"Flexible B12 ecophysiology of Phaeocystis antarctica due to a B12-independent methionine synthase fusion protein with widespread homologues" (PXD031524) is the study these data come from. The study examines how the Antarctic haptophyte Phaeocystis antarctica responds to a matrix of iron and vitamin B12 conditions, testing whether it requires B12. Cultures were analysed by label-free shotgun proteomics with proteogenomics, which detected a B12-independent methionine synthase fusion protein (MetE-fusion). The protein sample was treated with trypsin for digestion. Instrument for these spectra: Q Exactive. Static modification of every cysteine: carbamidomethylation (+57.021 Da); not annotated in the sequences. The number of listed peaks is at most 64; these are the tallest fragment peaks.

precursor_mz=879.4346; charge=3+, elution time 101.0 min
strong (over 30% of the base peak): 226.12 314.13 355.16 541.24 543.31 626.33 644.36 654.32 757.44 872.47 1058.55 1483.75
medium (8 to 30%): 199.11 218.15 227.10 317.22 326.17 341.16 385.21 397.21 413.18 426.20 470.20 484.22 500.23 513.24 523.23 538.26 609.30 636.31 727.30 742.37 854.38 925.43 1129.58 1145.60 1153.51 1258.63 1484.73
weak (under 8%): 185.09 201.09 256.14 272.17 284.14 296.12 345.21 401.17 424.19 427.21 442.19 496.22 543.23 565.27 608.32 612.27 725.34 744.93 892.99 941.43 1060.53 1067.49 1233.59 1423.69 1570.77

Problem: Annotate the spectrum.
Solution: 218.15 (y2 +AK), 317.22 (y3 +V), 543.31 (y5 +PE), 644.36 (y6 +T), 757.44 (y7 +L), 872.47 (y8 +D), 1058.55 (y9 +W), 1129.58 (y10 +A), 1258.63 (y11 +E), 1483.75 (y13 +PQ), 742.37 (y13^2), 1570.77 (y14 +S), 341.16 (b3 +GPW), 470.20 (b4 +E), 541.24 (b5 +A), 654.32 (b6 +I), 523.23 (b5-H2O), 636.31 (b6-H2O), 513.24 (a5), 626.33 (a6), 185.09 (internal SP), 199.11 (internal PT), 201.09 (internal EA), 226.12 (internal PQ), 227.10 (internal PE), 256.14 (internal PW-CO), 284.14 (internal PW), 296.12 (internal PTD-H2O), 314.13 (internal PTD), 326.17 (internal PEV), 355.16 (internal PQE), 397.21 (internal PEVA), 413.18 (internal PWE), 426.20 (internal PQEA), 442.19 (internal SPQE), 484.22 (internal PWEA), 500.23 (internal PTDVS), 727.30 (internal PQEAWD)

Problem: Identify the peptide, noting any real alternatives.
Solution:
- GPWEAIPTDVSPQEAWDLTPEVAK, 99%

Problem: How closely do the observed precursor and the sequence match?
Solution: theoretical_mz=879.4341; error=+0.5 ppm.

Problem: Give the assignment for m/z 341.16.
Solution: Assignment for m/z 341.16: b3, i.e. the first 3 residues (GPW), charge 1+.

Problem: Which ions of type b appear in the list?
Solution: b3, b4, b5 and b6.

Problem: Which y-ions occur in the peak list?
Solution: y2, y3, y5, y6, y7, y8, y9, y10, y11, y13 and y14.